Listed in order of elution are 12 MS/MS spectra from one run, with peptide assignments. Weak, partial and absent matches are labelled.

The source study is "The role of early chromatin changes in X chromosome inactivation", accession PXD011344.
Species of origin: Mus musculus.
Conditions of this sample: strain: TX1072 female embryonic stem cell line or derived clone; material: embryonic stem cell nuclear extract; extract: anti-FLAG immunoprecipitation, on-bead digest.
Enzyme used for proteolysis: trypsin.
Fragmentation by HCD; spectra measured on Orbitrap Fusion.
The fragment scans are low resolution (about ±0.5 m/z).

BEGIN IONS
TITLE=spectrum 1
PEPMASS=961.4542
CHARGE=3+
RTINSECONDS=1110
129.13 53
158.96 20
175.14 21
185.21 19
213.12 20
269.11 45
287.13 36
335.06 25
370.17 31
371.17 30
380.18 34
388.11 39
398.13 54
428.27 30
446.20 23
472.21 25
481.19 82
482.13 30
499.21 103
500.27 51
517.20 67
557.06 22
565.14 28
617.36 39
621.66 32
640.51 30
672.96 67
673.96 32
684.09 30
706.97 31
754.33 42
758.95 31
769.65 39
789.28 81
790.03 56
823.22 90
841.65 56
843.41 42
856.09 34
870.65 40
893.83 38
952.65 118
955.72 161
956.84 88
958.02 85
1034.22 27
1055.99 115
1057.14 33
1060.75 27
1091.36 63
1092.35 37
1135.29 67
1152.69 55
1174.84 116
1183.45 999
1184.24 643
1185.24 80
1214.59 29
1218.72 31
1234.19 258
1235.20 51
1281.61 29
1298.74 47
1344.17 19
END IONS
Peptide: AGGTETPSAN[+0.9840]GEAGGGESAKGYTSEQVAAVK
Probability: 0.60
Other contenders: AGGTETPSANGEAGGGESAKGYTSEQVAAVK picked at isotope +1, 0.15; AGGTETPSANGEAGGGESAKGYTSEQ[+0.9840]VAAVK, 0.10
Peak identities (first sequence):
mz,ion
1183.45,y25++ or b14-H2O
1234.19,y26++
955.72,precursor-H2O+++
1174.84,y25-H2O++
1055.99,y22++
499.21,b6-H2O
823.22,y26+++
1135.29,y24++
517.20,b6
841.65,y17++
1152.69,y11
398.13,b5-H2O
269.11,b4-H2O
754.33,b9-H2O
287.13,b4

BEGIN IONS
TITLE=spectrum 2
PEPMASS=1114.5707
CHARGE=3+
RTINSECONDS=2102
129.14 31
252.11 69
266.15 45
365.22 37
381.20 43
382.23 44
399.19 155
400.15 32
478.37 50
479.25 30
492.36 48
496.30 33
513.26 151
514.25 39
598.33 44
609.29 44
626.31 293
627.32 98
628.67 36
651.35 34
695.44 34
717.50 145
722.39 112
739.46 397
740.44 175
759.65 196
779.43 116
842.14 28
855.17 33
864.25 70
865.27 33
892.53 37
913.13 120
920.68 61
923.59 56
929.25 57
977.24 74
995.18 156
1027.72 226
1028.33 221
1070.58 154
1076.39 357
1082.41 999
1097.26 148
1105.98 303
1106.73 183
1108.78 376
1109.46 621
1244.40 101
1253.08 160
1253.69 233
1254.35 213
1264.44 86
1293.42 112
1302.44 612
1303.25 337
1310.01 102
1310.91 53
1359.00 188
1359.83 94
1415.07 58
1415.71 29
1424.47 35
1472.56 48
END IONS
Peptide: FNHNLLPSETVHKPELSSKTPTS[+79.9663]PKTLMK
Probability: 0.80
Other contenders: FNHNLLPSETVHKPELSSKT[+79.9663]PTSPKTLMK, 0.10
Peak identities (first sequence):
mz,ion
1082.41,precursor-H3PO4+++
1302.44,y23++
739.46,b6
1108.78,precursor-H2O+++
626.31,b5
1253.69,y22++
1027.72,y27+++
759.65,b13++
1359.00,y24++
740.44,b6 isotope
995.18,y27-H3PO4+++
399.19,b3
513.26,b4
717.50,y6
913.13,y16++
1293.42,y23-H2O++
722.39,b6-NH3
1310.01,y24-H3PO4++
627.32,b5 isotope
1264.44,b23-H3PO4++
977.24,y17++
929.25,b16++
923.59,b8
492.36,y4
1472.56,y26++
598.33,a5
382.23,b3-NH3
381.20,b3-H2O
514.25,b4 isotope
695.44,b12++
496.30,b4-NH3
400.15,b3 isotope
129.14,y1-H2O

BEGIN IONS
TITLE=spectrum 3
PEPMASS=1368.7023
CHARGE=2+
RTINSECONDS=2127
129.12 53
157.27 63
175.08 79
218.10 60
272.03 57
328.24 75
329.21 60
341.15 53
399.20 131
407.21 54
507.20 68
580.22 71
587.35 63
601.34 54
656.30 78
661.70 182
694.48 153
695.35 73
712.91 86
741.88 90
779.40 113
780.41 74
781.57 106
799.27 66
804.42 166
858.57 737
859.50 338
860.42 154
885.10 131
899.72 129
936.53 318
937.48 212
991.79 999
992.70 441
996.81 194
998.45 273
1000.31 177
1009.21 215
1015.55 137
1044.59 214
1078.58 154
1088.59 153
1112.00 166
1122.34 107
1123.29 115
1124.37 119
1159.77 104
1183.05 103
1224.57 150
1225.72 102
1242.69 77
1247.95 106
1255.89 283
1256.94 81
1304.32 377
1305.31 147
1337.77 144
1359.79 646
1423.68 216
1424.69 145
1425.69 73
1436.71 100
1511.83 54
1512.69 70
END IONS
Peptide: KPDVSGSGAGAAPEPPASLLEPSRETSK picked at isotope +1
Probability: 0.90
Other contenders: n/a
Peak identities:
mz,ion
1304.32,y27++
1255.89,y26++
998.45,b12
804.42,y7
1078.58,b13-NH3
1224.57,b14
781.57,b9-H2O
1159.77,y10
1225.72,b14 isotope
799.27,b9
1511.83,y14
341.15,b3
129.12,y1-H2O

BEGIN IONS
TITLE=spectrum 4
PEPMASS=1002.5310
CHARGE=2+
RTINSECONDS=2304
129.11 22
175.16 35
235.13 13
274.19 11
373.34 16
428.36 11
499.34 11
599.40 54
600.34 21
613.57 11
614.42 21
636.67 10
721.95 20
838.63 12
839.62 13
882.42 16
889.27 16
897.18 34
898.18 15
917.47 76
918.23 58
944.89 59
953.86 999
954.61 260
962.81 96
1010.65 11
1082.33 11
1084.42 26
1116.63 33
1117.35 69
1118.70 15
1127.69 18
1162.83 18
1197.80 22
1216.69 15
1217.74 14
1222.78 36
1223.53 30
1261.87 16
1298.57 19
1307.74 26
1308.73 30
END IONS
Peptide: REEIIIQKEVS[+79.9663]PEVVR
Probability: 0.80
Other contenders: n/a
Peak identities:
mz,ion
953.86,precursor-H3PO4++
599.40,y5
175.16,y1
1307.74,b11-H3PO4
129.11,a1
600.34,y5 isotope
1010.65,b8
274.19,y2

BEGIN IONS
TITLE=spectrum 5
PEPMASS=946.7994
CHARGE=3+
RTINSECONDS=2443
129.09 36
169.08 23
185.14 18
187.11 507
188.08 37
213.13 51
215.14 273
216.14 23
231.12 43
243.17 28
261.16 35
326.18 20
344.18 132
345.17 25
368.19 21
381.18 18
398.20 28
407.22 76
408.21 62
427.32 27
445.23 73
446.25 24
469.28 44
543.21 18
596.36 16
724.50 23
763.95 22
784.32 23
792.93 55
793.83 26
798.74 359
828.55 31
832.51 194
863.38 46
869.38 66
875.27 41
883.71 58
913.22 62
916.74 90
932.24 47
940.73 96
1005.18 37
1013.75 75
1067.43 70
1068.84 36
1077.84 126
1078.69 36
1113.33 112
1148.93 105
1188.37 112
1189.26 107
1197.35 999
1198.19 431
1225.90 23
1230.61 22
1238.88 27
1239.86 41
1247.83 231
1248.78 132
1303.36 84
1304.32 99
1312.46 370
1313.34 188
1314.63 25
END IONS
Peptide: TLETPAAQMEGFLNRKHEWEAHNK picked at isotope +1
Probability: 0.90
Other contenders: n/a
Peak identities:
mz,ion
1197.35,y20++
187.11,a2
1312.46,y22++
798.74,y20+++
215.14,b2
1247.83,y21++
832.51,y21+++
344.18,b3
1077.84,y17++
1188.37,y20-H2O++
1113.33,y18++
1148.93,y19++
940.73,precursor-H2O+++
1303.36,y22-H2O++
1013.75,y16++
445.23,b4
883.71,y14++
469.28,y4
129.09,y1-H2O
261.16,y2
243.17,y2-H2O
398.20,y3
427.32,b4-H2O
446.25,b4 isotope
784.32,y6
326.18,b3-H2O

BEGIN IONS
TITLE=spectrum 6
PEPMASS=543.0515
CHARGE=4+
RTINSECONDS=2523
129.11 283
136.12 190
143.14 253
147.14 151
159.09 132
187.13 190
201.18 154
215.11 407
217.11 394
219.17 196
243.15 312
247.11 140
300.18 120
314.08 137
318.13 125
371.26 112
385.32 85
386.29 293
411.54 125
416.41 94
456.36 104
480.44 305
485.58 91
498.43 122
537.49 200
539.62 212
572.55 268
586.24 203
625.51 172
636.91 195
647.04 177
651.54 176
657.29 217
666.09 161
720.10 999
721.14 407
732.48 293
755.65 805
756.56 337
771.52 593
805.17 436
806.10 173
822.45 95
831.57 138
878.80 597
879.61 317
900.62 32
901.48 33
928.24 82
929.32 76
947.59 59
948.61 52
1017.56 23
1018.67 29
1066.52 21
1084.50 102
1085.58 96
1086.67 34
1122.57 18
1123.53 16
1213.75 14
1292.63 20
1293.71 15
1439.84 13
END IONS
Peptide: LEAVFVAPEKHEKELMGLK picked at isotope +1
Probability: 0.99
Other contenders: n/a
Peak identities:
mz,ion
720.10,y12++
755.65,y13++
878.80,y15++
805.17,y14++
215.11,a2
243.15,b2
480.44,y12+++
129.11,y1-H2O
586.24,y15+++
147.14,y1
314.08,b3
159.09,y3++
300.18,y3-NH3
1084.50,y9 or b10
385.32,a4
928.24,y16++
947.59,y8

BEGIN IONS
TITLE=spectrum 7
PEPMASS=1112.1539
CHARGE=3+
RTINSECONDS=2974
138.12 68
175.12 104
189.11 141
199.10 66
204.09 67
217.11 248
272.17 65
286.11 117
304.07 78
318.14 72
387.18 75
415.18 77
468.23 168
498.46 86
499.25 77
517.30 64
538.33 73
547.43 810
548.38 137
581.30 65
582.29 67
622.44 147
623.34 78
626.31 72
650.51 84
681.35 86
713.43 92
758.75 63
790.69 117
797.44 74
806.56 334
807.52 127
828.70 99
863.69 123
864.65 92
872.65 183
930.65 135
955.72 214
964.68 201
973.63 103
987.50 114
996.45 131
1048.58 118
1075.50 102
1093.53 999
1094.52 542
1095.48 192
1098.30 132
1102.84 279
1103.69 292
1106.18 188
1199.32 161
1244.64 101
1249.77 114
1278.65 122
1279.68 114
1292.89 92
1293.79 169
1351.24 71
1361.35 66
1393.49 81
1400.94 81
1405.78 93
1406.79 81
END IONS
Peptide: SESETTNSTAMTAISDSNLDGQPPCDVNPHSK picked at isotope +1
Probability: 0.75
Other contenders: SESETTNSTAMTAISDSN[+0.9840]LDGQPPCDVNPHSK, 0.05; SESETTN[+0.9840]STAMTAISDSNLDGQPPCDVNPHSK, 0.05
Peak identities (first sequence):
mz,ion
1093.53,y10
547.43,y10++
1094.52,y10 isotope
217.11,b2
955.72,y18++
1106.18,precursor-H2O+++
468.23,y4
1199.32,y23++
189.11,a2
1098.30,y21++
996.45,y9
1278.65,y12
286.11,b3-H2O
1279.68,y12 isotope
1249.77,y24++
1075.50,y10-H2O
681.35,y6
1393.49,y13
1400.94,y27++
304.07,b3
415.18,b4-H2O
318.14,b6++
582.29,y5
199.10,b2-H2O

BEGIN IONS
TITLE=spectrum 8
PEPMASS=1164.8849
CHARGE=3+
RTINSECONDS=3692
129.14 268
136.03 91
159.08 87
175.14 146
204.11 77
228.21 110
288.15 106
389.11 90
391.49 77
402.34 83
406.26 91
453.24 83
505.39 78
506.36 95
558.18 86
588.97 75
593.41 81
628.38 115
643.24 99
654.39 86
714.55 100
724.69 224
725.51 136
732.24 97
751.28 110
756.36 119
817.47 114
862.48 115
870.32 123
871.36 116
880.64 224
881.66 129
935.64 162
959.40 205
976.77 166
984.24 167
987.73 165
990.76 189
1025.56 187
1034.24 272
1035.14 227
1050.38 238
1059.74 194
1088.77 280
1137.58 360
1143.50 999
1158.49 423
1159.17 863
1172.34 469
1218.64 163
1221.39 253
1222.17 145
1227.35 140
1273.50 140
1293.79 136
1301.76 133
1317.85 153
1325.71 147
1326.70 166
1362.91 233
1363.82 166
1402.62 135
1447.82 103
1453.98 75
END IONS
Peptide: ASFFAASDENHRPLSAASNSDQ[+0.9840]LEEQALVQMK
Probability: 0.25
Other contenders: ASFFAASDENHRPLSAASN[+0.9840]SDQLEEQALVQMK, 0.20; ASFFAASDENHRPLSAASNSDQLEEQ[+0.9840]ALVQMK, 0.20; ASFFAASDENHRPLSAASNSDQLEEQALVQMK picked at isotope +1, 0.10
Peak identities (first sequence):
mz,ion
1158.49,y21++
1088.77,b21++
129.14,y1-H2O
959.40,b27+++
987.73,b19++
935.64,b26+++
1317.85,y11
1227.35,y22++
1402.62,b26++ or a13
817.47,y7
288.15,b3-H2O
406.26,y3
389.11,y3-NH3
159.08,b2
453.24,b4
505.39,y4
204.11,y3++

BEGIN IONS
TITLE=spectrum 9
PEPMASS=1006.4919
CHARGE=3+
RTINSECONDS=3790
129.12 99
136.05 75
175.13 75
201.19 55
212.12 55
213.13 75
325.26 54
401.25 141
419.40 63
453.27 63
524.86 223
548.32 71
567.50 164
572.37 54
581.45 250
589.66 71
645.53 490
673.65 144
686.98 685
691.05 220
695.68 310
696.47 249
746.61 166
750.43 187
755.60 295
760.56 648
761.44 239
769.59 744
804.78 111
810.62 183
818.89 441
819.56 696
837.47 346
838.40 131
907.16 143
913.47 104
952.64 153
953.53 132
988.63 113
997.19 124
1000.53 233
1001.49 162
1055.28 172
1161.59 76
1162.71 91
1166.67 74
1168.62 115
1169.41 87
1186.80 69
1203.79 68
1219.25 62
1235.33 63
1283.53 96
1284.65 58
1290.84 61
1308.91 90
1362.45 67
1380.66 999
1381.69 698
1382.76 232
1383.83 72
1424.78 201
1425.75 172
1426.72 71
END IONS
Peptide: RPSGSQHSPNLQTFVPDTDGTVFFPER picked at isotope +1
Probability: 0.98
Other contenders: n/a
Peak identities:
mz,ion
1380.66,y12
769.59,b14++
1381.69,y12 isotope
686.98,b13-H2O++
760.56,b14-H2O++
645.53,b12++
818.89,b15++
837.47,b8
695.68,y5 or b13++
581.45,b11++
1000.53,precursor-H2O+++
524.86,b10++
691.05,y12++
750.43,b7
952.64,y8
401.25,y3
838.40,b8 isotope
1168.62,y10
129.12,a1
1283.53,y11
1308.91,b24++
175.13,y1
548.32,y4
419.40,b8++
1235.33,b23++
1284.65,y11 isotope
201.19,y3++

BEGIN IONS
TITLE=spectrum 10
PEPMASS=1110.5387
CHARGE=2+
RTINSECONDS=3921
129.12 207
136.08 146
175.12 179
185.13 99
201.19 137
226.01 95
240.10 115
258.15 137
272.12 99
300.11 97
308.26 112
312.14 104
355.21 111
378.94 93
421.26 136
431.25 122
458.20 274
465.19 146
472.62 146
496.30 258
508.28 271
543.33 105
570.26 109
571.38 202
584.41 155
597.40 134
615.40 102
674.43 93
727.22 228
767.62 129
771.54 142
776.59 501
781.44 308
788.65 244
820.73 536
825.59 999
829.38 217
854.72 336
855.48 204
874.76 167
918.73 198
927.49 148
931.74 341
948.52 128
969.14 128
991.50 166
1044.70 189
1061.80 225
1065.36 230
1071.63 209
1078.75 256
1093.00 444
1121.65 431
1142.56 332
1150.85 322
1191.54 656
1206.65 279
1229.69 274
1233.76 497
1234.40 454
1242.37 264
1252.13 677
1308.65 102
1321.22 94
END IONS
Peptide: AEEQLPPLLSPPS[+79.9663]PSTPHSR
Probability: 0.85
Other contenders: AEEQLPPLLSPPSPS[+79.9663]TPHSR, 0.10
Peak identities (first sequence):
mz,ion
825.59,y15++
776.59,y15-H3PO4++
1142.56,y10
781.44,y7
458.20,b4
1229.69,y11
496.30,y4
1078.75,b10
1061.80,precursor-H3PO4++
571.38,b5
175.12,y1
991.50,b9
201.19,b2
597.40,y5
948.52,y8
543.33,a5
312.14,b3-H2O
615.40,y11++

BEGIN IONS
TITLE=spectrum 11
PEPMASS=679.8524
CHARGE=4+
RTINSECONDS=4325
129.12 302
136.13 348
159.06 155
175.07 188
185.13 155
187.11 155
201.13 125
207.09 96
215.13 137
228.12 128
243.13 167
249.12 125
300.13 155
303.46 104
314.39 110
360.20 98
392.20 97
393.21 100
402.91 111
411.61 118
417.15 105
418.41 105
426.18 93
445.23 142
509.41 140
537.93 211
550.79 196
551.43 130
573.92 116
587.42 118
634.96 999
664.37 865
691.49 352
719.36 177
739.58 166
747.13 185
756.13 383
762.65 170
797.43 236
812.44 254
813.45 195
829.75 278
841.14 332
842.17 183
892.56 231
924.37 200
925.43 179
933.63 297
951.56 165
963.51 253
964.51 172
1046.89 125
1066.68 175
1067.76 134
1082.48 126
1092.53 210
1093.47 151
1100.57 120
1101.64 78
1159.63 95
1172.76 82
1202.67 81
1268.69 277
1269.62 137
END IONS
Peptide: AGTDAAHLLGQGIEIPAHALDPTYQR picked at isotope +1
Probability: 0.99
Other contenders: n/a
Peak identities:
mz,ion
634.96,y11++
664.37,y5
756.13,y13++
691.49,y12++
136.13,immonium Y
841.14,y15++
129.12,b2
933.63,y17++
829.75,y23+++
1268.69,y11
812.44,y14++
963.51,y8
892.56,y7
1092.53,b12
550.79,y9++
175.07,y1
719.36,b8-H2O
964.51,y8 isotope
1093.47,b12 isotope
1269.62,y11 isotope
1046.89,y19++
1100.57,y9
1101.64,y9 isotope

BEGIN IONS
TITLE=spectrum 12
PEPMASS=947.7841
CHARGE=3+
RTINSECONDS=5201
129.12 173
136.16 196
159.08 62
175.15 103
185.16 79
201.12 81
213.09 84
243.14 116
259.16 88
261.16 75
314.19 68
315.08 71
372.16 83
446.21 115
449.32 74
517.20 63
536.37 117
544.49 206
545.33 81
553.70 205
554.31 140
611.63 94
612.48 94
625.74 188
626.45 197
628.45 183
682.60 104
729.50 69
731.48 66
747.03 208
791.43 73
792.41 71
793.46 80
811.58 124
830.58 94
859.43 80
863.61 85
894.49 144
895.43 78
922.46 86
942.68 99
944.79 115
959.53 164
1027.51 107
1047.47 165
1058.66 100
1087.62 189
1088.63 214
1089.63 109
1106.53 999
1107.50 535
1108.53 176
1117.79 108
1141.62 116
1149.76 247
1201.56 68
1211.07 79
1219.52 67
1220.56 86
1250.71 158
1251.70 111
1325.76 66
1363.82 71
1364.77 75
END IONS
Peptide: GLFEQRVEQYLEELPDTEQSGMNK picked at isotope +1
Probability: 0.90
Other contenders: n/a
Peak identities:
mz,ion
1106.53,y10
1107.50,y10 isotope
747.03,b12++
544.49,b9++
136.16,immonium Y
1087.62,b9
129.12,y1-H2O
959.53,b8
1250.71,b10
894.49,y8
811.58,b13++
536.37,y5
243.14,y2-H2O
1251.70,b10 isotope
682.60,b11++
830.58,b7
793.46,y7
895.43,y8 isotope
261.16,y2
1364.77,b11 isotope
449.32,y4
1363.82,b11
1201.56,y11-H2O
1219.52,y11
731.48,b6